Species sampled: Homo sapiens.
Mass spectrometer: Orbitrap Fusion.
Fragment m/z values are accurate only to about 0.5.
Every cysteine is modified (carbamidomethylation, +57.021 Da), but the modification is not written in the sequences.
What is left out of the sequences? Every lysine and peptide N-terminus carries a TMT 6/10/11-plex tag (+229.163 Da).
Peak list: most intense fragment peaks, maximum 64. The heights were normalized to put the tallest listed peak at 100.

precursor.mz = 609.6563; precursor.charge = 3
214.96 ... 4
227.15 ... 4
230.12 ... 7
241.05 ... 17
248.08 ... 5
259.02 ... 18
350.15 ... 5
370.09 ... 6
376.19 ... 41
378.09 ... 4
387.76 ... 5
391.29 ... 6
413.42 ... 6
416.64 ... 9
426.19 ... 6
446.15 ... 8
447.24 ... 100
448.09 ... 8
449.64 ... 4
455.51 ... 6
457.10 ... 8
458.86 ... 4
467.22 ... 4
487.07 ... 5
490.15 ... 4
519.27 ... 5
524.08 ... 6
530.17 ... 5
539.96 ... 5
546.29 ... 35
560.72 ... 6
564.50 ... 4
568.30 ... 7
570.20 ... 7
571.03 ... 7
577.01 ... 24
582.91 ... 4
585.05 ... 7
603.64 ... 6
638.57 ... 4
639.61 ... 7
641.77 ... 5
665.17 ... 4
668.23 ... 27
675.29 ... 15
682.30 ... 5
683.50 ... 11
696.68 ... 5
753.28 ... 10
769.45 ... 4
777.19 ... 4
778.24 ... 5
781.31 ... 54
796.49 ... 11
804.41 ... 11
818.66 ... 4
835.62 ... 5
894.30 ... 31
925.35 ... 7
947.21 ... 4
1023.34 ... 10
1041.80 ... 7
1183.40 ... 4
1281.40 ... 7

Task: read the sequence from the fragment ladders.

For precursor m/z 609.6563 and charge 3+: neutral mass 1825.947 Da.

Start at 19.018 (water plus a proton) and follow the y series from the C-terminus:
y1 376.19: +357.17 = K(+229.16)
y2 447.24: +71.05 = A
y3 546.29: +99.05 = V
y4 675.29: +129.00 = E
y5 804.41: +129.12 = E
What remains between the final y ion and the whole peptide (MH+)? 1022.54 = unidentified residues

With a proton (1.007) as the starting point, the b ladder from the N-terminus reads:
b 668.23: +667.22 = unidentified residues
b 781.31: +113.08 = L/I
b 894.30: +112.99 = L/I
b 1023.34: +129.04 = E

These singly charged ions give only part of the sequence: [667.22 Da]LLEEEVAK. I and L are not distinguished.

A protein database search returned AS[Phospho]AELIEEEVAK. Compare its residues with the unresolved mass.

667.22 = [TMT6plex]-AS[Phospho]AE (calculated 667.278)
The peptide's calculated mass is 1825.948 Da.

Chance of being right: 99%
Fragment ions: 370.09: b2-H3PO4; 376.19: y1; 447.24: y2; 448.09: y2 isotope; 467.22: y6++; 546.29: y3; 570.20: b4-H3PO4; 668.23: b4; 675.29: y4; 753.28: a5; 781.31: b5; 796.49: b6-H3PO4; 804.41: y5; 894.30: b6; 925.35: b7-H3PO4; 1023.34: b7